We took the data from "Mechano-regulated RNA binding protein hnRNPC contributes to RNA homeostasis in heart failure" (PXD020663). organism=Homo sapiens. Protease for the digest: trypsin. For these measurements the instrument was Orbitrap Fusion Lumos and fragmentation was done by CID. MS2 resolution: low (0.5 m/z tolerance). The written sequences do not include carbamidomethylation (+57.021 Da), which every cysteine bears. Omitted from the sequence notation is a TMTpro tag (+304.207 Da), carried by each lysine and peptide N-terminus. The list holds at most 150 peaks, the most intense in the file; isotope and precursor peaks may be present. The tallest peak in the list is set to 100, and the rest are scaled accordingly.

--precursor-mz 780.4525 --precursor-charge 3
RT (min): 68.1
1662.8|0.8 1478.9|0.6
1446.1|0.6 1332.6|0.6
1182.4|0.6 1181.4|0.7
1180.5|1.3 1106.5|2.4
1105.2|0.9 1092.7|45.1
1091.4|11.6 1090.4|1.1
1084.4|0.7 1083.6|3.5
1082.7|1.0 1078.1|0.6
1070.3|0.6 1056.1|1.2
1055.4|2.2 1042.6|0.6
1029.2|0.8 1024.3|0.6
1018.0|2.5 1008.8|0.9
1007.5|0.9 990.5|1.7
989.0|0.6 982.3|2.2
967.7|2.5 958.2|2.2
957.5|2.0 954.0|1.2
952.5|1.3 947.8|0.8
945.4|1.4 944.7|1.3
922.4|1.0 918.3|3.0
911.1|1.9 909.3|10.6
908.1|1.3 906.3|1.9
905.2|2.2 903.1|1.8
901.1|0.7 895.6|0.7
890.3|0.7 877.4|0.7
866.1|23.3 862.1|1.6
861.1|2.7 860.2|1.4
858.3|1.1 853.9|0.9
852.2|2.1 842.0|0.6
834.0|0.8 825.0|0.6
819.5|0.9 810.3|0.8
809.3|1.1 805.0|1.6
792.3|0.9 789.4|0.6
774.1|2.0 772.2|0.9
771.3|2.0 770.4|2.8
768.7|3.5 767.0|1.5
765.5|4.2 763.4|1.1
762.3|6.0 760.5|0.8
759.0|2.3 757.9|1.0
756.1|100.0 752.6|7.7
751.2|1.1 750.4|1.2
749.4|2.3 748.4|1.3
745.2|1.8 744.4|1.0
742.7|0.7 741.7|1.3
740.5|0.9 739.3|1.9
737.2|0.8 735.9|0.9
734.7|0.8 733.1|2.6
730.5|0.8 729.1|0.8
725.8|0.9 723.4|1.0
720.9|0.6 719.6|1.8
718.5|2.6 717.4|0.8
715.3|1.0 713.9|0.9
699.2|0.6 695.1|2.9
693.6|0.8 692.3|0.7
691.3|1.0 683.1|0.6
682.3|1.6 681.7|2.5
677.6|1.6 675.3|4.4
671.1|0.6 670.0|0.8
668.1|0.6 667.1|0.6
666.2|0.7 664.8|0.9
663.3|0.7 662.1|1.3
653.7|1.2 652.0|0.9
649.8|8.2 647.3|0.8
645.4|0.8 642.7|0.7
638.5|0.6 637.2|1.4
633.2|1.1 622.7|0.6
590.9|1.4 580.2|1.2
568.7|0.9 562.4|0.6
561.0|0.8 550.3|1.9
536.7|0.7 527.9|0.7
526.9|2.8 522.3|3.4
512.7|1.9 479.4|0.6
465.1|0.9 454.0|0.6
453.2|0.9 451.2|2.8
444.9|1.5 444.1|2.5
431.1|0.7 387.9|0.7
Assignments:
451.2: y1
522.3: y2
526.9: y11 3+
675.3: y9 2+
762.3: b4
763.4: b4 M+1
852.2: b12 2+
909.3: b13 2+
967.7: y14 2+
1091.4: b7
Best hit: TINEVETQILTRDAK [90%]
PTMs: only the fixed ones
Precursor mass error: +0.1 ppm
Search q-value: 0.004
Protein match: Alpha-actinin-2 (ACTN2, P35609)
Position in protein: 734-748
Species: Homo sapiens
Observed mass: 2338.336 Da